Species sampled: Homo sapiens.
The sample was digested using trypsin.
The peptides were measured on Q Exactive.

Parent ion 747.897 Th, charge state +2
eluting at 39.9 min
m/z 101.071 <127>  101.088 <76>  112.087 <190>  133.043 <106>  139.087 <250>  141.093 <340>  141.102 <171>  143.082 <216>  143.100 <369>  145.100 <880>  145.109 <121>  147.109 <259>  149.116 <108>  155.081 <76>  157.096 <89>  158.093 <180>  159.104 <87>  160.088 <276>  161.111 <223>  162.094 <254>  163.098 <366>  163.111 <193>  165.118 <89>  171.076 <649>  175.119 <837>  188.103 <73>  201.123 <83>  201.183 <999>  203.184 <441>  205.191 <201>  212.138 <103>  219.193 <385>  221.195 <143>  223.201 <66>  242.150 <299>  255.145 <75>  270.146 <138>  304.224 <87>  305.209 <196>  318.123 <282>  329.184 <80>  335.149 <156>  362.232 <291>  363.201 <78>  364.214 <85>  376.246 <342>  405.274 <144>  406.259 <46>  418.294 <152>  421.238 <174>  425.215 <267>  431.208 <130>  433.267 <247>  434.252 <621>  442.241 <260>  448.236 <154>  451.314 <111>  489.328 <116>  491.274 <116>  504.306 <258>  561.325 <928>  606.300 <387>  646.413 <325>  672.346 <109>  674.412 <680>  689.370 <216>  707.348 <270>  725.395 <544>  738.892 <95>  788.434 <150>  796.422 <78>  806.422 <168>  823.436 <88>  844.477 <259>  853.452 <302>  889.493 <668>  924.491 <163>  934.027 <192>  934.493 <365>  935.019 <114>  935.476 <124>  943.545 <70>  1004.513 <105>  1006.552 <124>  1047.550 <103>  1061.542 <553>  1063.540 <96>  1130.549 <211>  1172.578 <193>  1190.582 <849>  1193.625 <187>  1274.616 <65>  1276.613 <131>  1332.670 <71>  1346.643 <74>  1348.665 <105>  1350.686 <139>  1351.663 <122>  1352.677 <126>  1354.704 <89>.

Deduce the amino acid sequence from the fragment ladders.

Given a precursor m/z of 747.897 and a charge of 2+, the neutral mass equals 1493.779 Da.

y series read C-terminus first; origin at water plus a proton (19.018):
y1 175.119: +156.101 = R
y2 335.149: +160.030 = C(+57.02)
y3 448.236: +113.087 = L/I
y4 561.325: +113.089 = L/I
y5 689.370: +128.045 = Q
y6 788.434: +99.064 = V
y7 889.493: +101.059 = T
y8 1004.513: +115.020 = D
y9 1061.542: +57.029 = G
Beyond the last y ion, up to the whole peptide (MH+): 433.24 = E with the terminal +304.21

b ladder as read from the N-terminus, with a proton (1.007) as the base:
b1 434.252: +433.245 = E with the terminal +304.21
b2 491.274: +57.022 = G
b3 606.300: +115.026 = D
b4 707.348: +101.048 = T
b5 806.422: +99.074 = V
b6 934.493: +128.071 = Q

It matches (+304.21)-EGDTVQLLC(+57.02)R, which is 1493.781 Da by calculation. The steps do not tell L from I, so the letters chosen there are not shown by the ladders.

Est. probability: 99%
Fragment annotation: 561.325 (y4), 175.119 (y1), 889.493 (y7), 434.252 (b1), 1061.542 (y9), 606.300 (b3), 934.493 (b6), 318.123 (y2-NH3), 707.348 (b4), 689.370 (y5), 305.209 (cleaved tag), 112.087 (imm. R-NH3), 158.093 (y1-NH3), 806.422 (b5), 335.149 (y2), 448.236 (y3), 788.434 (y6), 431.208 (y3-NH3), 101.071 (imm. Q), 491.274 (b2), 672.346 (y5-NH3), 133.043 (imm. C(cam)), 1004.513 (y8), 1047.550 (b7), 738.892 (precursor-H2O++), 406.259 (a1)